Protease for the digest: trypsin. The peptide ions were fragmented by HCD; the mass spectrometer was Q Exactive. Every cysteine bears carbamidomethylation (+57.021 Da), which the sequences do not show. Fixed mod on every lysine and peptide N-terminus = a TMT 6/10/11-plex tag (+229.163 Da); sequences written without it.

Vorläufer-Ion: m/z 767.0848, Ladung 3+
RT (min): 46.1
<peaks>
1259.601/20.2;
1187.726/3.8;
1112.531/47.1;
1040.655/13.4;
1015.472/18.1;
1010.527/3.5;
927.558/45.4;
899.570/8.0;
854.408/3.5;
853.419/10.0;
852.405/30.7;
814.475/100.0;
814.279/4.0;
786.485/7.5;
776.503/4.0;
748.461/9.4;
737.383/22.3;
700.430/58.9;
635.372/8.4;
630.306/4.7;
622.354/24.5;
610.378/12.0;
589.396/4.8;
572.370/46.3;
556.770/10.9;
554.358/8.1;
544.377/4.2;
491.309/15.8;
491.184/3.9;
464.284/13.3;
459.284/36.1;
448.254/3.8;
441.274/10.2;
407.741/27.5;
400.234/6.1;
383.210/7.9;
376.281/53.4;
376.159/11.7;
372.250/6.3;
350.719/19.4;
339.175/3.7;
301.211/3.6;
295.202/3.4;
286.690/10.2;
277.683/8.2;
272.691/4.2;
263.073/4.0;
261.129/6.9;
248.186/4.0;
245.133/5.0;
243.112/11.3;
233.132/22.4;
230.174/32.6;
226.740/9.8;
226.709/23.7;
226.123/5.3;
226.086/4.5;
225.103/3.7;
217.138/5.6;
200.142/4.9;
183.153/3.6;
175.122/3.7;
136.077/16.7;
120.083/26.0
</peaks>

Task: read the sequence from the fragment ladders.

Neutral mass 2298.233 Da (precursor m/z 767.0848, 3+).

The y ladder begins at 19.018 (water plus a proton) and is read from the C-terminus:
y1 376.281: +357.263 = K(+229.16)
y2 491.309: +115.028 = D
y3 622.354: +131.045 = M
y4 737.383: +115.029 = D
y5 852.405: +115.022 = D
y6 1015.472: +163.067 = Y
y7 1112.531: +97.059 = P
y8 1259.601: +147.070 = F
Delta (MH+ - last y): 1039.64 = an unresolved gap

b series (read from the N-terminus; start 1.007, a proton):
b1 301.211: +300.204 = A with the terminal +229.16
b2 372.250: +71.039 = A
b3 459.284: +87.034 = S
b4 572.370: +113.086 = L/I
b5 700.430: +128.060 = Q
b6 814.475: +114.045 = N
b7 927.558: +113.083 = L/I
b8 1040.655: +113.097 = L/I
b9 1187.726: +147.071 = F

It matches AASLQNLIFPYDDMDK, which is 2298.197 Da by calculation. The ladders do not distinguish L from I.

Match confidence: 99%
Annotation: 814.475 is b6; 700.430 is b5; 376.281 is y1; 1112.531 is y7; 572.370 is b4; 927.558 is b7; 459.284 is b3; 230.174 is cleaved tag; 852.405 is y5; 120.083 is imm(F); 622.354 is y3; 233.132 is PY-CO internal; 737.383 is y4; 1259.601 is y8; 1015.472 is y6; 136.077 is imm(Y); 491.309 is y2; 1040.655 is b8; 376.159 is PYD internal; 243.112 is QN internal; 556.770 is y7++; 441.274 is b3-H2O; 853.419 is y5 iso1; 554.358 is b4-H2O; 899.570 is a7; 786.485 is a6; 261.129 is PY internal; 372.250 is b2; 217.138 is FP-CO internal; 245.133 is FP internal; 630.306 is y8++; 544.377 is a4; 491.184 is PYDD internal; 1187.726 is b9; 301.211 is b1; 854.408 is y5 iso2
Likely co-fragmented peptide: IYELM[+15.9949]DAVDDYIPIPQR/3 at m/z 766.07, with 175.122 is y1; 400.234 is y3; 610.378 is y5; 635.372 is b3; 748.461 is b4; 1010.527 is b6